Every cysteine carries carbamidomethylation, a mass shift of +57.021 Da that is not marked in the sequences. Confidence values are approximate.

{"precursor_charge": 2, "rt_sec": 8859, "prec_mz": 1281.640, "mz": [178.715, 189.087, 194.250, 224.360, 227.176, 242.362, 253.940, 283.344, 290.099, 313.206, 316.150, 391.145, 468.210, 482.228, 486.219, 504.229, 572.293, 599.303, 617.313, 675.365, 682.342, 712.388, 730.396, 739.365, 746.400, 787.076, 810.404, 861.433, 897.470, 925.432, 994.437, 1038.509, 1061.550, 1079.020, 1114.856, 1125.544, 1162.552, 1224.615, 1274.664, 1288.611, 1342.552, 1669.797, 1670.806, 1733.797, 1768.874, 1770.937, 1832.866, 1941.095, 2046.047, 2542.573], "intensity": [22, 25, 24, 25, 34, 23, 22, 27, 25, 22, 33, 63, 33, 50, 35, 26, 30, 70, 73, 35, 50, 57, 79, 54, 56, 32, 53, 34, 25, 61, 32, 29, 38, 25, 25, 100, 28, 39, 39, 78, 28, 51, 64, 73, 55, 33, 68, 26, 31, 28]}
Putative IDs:
  TSSDLLLVMSNLYSLDAGSLTM[Oxidation]SK 0.99
Chemical formula: C109H184N26O40S2 | Calculated mass: 2561.2605 Da | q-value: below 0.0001 | Source protein: UTP--glucose-1-phosphate uridylyltransferase (LOC127355046, A0A8C4E224) | Position in protein: 398-421 | Taxon: Dicentrarchus labrax | Precursor neutral mass: 2561.265 Da
Peak annotations: [(189.09, "b2+"), (227.18, "internal LL"), (290.10, "internal SSD"), (316.15, "internal SDL"), (391.15, "b4+"), (482.23, "y4+"), (486.22, "b5-H2O+"), (504.23, "b5+"), (599.30, "b6-H2O+"), (617.31, "b6+"), (675.37, "y7-CH4SO+"), (682.34, "y6+"), (712.39, "b7-H2O+"), (730.40, "b7+"), (739.37, "y7+"), (746.40, "y8-CH4SO+"), (810.40, "y8+"), (861.43, "y9-CH4SO+"), (925.43, "y9+"), (1038.51, "y10+"), (1061.55, "y11-CH4SO+"), (1125.54, "y11+"), (1224.62, "y12-CH4SO+"), (1274.66, "b12+"), (1288.61, "y12+"), (1669.80, "y16-CH4SO+"), (1670.81, "y16-CH4SO+ M+1"), (1733.80, "y16+"), (1768.87, "y17-CH4SO+"), (1832.87, "y17+")]

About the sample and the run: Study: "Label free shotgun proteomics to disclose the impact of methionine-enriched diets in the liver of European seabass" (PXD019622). Taxon: Dicentrarchus labrax. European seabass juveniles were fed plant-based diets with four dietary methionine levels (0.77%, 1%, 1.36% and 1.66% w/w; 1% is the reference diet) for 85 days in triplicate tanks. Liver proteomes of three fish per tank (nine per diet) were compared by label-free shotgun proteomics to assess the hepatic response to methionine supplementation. Sample details: material: liver; time: 85 days of feeding. The protease here was trypsin. Source instrument: Q Exactive.